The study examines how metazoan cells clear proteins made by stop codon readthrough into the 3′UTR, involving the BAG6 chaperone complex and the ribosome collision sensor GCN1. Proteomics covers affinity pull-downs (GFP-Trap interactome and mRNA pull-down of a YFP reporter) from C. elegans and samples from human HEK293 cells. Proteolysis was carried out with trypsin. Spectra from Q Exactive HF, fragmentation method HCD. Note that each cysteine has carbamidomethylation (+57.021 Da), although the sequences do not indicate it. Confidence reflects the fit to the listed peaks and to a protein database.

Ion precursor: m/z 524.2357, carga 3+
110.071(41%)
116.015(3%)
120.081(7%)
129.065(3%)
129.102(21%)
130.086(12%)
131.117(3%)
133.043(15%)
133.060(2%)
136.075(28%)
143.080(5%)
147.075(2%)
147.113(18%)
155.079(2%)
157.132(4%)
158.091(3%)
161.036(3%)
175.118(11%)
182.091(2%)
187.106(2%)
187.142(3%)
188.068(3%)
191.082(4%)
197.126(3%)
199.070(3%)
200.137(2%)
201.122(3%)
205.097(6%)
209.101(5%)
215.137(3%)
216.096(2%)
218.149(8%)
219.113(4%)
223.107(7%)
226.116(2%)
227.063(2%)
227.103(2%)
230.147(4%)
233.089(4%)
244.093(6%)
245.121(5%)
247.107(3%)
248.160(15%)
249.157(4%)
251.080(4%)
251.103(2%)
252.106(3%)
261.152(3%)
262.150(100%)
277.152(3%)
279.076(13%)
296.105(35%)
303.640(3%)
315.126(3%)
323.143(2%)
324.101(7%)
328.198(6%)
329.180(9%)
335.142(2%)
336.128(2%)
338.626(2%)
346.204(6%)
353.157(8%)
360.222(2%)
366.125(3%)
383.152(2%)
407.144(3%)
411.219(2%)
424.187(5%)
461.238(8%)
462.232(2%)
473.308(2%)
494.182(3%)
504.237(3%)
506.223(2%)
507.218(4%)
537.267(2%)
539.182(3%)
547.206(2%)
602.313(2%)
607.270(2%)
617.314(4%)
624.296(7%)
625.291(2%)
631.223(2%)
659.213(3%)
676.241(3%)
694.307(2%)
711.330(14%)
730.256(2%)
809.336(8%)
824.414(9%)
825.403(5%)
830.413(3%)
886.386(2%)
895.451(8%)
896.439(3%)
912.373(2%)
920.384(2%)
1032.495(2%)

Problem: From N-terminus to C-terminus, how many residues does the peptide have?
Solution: The peptide is 13 residues long.

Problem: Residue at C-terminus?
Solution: Lysine (K)

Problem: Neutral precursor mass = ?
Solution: With 1.00728 as the proton mass, (m/z − 1.00728) × 3 = 1569.685 Da.

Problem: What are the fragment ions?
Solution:
147.113: y1 +K
218.149: y2 +A
346.204: y3 +Q
461.238: y4 +D
624.296: y5 +Y
711.330: y6 +S
824.414: y7 +L
895.451: y8 +A
324.101: b2 +CY
338.626: b5^2+ +TNH
129.102: y1-H2O
130.086: y1-NH3
201.122: y2-NH3
328.198: y3-H2O
329.180: y3-NH3
607.270: y5-NH3
694.307: y6-NH3
730.256: b6-NH3
133.043: a1
296.105: a2
323.143: NHA internal
353.157: TNH internal
110.071: immonium H
136.075: immonium Y

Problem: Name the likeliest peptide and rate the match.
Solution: CYTNHALSYDQAK 99%

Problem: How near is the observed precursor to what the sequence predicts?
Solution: Calc. m/z 524.2367, error -1.9 ppm.

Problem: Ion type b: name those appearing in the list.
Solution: b2 and b5.